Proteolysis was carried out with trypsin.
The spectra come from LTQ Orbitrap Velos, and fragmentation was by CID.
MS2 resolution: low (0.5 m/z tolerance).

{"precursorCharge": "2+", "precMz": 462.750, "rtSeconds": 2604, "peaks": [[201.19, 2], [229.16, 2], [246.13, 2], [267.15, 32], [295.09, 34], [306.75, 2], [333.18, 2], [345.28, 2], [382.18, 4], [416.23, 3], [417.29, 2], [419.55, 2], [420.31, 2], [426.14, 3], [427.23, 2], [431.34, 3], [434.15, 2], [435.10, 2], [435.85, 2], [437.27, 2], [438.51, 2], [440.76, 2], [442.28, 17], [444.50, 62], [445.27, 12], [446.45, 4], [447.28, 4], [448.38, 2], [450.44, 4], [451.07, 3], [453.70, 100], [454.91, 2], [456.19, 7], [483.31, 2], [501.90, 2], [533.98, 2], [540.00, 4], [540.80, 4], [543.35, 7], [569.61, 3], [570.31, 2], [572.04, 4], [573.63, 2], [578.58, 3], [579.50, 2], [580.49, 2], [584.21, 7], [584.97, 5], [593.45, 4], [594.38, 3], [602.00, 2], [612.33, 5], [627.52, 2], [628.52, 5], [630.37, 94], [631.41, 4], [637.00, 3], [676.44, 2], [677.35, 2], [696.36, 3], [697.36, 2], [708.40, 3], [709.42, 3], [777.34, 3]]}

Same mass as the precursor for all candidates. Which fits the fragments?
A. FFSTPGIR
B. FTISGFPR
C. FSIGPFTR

A; FFSTPGIR.

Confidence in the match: very strong, 99%
Ions assigned: 267.15 a2, 295.09 b2, 345.28 y3, 382.18 b3, 442.28 y4, 453.70 parent-H2O²⁺, 483.31 b4, 543.35 y5, 612.33 y6-H2O, 630.37 y6, 631.41 y6 13C, 777.34 y7